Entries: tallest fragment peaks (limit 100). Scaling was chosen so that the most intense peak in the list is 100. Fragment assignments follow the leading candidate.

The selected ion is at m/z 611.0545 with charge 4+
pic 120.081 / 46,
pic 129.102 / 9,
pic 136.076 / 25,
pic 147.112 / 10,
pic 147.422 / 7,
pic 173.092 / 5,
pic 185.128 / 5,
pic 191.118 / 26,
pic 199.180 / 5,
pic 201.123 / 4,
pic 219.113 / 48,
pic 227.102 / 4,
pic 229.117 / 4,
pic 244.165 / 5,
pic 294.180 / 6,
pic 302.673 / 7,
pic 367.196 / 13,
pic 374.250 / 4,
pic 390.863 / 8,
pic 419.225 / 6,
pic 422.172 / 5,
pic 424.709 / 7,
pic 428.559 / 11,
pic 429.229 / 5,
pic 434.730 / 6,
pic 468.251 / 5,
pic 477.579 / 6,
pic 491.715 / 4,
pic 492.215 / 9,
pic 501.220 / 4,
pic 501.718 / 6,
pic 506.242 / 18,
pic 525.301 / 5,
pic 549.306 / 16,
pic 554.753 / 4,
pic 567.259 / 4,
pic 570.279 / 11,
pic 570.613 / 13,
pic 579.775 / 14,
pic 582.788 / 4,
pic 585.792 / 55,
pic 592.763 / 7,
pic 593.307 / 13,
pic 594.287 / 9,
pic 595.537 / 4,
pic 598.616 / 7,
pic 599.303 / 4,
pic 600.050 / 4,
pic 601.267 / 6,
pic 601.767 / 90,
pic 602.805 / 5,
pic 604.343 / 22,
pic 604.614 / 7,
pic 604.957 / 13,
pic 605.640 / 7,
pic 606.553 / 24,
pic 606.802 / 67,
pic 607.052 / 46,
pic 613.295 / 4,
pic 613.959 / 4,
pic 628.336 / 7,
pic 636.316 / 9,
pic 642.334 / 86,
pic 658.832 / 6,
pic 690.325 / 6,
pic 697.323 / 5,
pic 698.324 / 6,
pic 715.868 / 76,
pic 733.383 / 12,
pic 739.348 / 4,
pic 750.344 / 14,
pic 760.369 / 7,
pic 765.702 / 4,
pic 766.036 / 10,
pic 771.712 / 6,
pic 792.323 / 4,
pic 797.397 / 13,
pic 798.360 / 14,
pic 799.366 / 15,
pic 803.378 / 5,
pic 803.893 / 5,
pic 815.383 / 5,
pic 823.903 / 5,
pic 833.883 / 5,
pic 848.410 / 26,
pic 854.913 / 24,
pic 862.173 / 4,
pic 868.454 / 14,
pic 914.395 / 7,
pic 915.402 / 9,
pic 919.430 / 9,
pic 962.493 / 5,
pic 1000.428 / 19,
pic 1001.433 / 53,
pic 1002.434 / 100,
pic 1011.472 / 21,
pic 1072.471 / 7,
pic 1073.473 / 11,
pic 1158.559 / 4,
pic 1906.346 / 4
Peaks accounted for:
* 147.112 = y1 +K
* 374.250 = y3 +AR
* 604.343 = y5 +TE
* 302.673 = y5++
* 848.410 = y7 +DE
* 424.709 = y7++
* 1011.472 = y8 +Y
* 506.242 = y8++
* 579.775 = y9++ +F
* 636.316 = y10++ +L
* 733.383 = b6
* 367.196 = b6++
* 585.792 = b11++
* 390.863 = b11+++
* 642.334 = b12++ +L
* 428.559 = b12+++
* 715.868 = b13++ +F
* 477.579 = b13+++
* 797.397 = b14++ +Y
* 854.913 = b15++ +D
* 570.279 = b15+++
* 919.430 = b16++ +E
* 613.295 = b16+++
* 765.702 = b20+++
* 129.102 = y1-H2O
* 606.553 = precursor-H2O++++
* 606.802 = precursor-NH3++++
* 227.102 = internal-PE
* 120.081 = immonium F
* 136.076 = immonium Y
* 570.613 = b15+++ isotope
* 607.052 = precursor-NH3++++ isotope
* 766.036 = b20+++ isotope
Match: GRRPEHGGPPELFYDETEARK (90%)
Mods: none
Calculated monoisotopic mass: 2440.1884 Da
Mass error: +0.2 ppm
Explained intensity: 49%
Backbone bonds with an ion: 9 of 20
Observed mass: 2440.189 Da

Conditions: Frag. method: HCD. The sample consists of synthetic peptides.